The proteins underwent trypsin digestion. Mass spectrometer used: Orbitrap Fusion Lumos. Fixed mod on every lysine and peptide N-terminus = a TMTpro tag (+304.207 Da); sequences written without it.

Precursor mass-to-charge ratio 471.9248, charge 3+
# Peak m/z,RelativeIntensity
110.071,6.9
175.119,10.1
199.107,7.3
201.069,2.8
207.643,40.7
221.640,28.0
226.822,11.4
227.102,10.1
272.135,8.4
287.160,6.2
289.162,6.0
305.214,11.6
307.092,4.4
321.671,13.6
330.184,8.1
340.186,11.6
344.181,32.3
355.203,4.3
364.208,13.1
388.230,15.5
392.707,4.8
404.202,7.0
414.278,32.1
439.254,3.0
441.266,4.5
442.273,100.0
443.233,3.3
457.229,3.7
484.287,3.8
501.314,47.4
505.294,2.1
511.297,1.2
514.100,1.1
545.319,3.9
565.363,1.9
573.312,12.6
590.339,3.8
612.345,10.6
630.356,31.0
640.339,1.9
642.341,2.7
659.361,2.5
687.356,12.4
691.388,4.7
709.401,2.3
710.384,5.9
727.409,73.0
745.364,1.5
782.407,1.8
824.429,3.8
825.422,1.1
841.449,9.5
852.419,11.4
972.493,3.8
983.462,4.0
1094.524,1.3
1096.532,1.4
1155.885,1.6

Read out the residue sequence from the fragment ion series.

The precursor ion at m/z 471.9248 carries charge 3+, so its neutral mass is 1412.753 Da.

y-ion series, C-terminus onward, starting at 19.018 (water plus a proton):
y1 175.119: +156.101 = R
y2 289.162: +114.043 = N
y3 388.230: +99.068 = V
y4 501.314: +113.084 = L/I
y5 630.356: +129.042 = E
y6 727.409: +97.053 = P
y7 841.449: +114.040 = N
y8 972.493: +131.044 = M
MH+ minus the last y ion: 441.27 = H with the terminal +304.21

b series, reading in from the N-terminus, initial value a proton (1.007):
b1 442.273: +441.266 = H with the terminal +304.21
b2 573.312: +131.039 = M
b3 687.356: +114.044 = N

Result: HMNPELVNR, 1412.752 Da (calculated). The masses do not tell L from I, so that choice is not read from the ladders.

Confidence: 0.99
Peak annotations: 110.071 Imm-H, 175.119 y1+, 199.107 internal-PE-CO, 221.640 b1++, 227.102 internal-PE, 272.135 y2-NH3+, 287.160 b2++, 289.162 y2+, 305.214 intact tag, 340.186 internal-PEL, 344.181 b3++, 355.203 y6-H2O++, 364.208 y6++, 388.230 y3+, 392.707 b4++, 414.278 a1+, 439.254 internal-PELV, 442.273 b1+, 457.229 b5++, 484.287 y4-NH3+, 501.314 y4+, 545.319 a2+, 573.312 b2+, 612.345 y5-H2O+, 630.356 y5+, 659.361 a3+, 687.356 b3+, 709.401 y6-H2O+, 710.384 y6-NH3+, 727.409 y6+, 824.429 y7-NH3+, 841.449 y7+, 972.493 y8+